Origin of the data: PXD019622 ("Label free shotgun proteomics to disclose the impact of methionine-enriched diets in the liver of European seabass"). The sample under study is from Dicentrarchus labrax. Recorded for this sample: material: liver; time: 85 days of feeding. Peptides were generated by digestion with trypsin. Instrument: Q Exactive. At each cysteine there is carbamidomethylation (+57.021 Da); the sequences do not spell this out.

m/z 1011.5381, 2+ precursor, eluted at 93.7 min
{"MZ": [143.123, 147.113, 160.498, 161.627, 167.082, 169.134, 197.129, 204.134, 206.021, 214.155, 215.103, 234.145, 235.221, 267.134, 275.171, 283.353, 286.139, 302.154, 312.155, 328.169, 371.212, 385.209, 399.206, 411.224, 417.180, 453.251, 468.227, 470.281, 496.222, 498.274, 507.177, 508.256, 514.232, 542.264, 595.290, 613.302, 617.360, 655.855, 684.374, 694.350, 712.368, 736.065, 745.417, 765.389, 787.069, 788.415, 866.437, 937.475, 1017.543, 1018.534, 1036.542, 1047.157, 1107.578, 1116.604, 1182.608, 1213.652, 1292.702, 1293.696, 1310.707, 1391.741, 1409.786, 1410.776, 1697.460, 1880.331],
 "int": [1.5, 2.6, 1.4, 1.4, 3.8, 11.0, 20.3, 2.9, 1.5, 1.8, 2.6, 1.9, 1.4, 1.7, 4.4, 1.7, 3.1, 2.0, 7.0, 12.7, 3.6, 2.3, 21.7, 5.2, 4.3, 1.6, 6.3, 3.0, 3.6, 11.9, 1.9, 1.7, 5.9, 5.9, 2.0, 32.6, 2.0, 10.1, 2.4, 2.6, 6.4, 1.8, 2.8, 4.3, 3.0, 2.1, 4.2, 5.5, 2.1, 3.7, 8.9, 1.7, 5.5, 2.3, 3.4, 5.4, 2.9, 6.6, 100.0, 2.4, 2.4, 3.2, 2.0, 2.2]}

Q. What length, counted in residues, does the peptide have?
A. Number of residues: 21.

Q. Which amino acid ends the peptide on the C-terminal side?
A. K = lysine.

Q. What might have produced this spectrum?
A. DVPVMAVPPVGSQQATAVAGK, secure, 99%

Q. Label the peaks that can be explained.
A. y1 at 147.11, y2 at 204.13, y3 at 275.17, y7 at 617.36, y8 at 745.42, y11 at 1017.54, y12 at 1116.60, y13 at 1213.65, y14 at 1310.71, y14++ at 655.86, y15 at 1409.79, b2 at 215.10, b3 at 312.16, b4 at 411.22, b5 at 542.26, b6 at 613.30, b7 at 712.37, y14-H2O at 1292.70, b6-H2O at 595.29, a7 at 684.37, internal-VP-CO at 169.13, internal-VP at 197.13, internal-VMA at 302.15, internal-PVM at 328.17, internal-PVMA at 399.21, internal-PVMAV at 498.27

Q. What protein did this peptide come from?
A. Ribosome binding protein 1a (A0A8C4DB07), residues 314 to 334 (not unique: other genes encoding it, 1).

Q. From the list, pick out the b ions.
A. b2, b3, b4, b5, b6 and b7.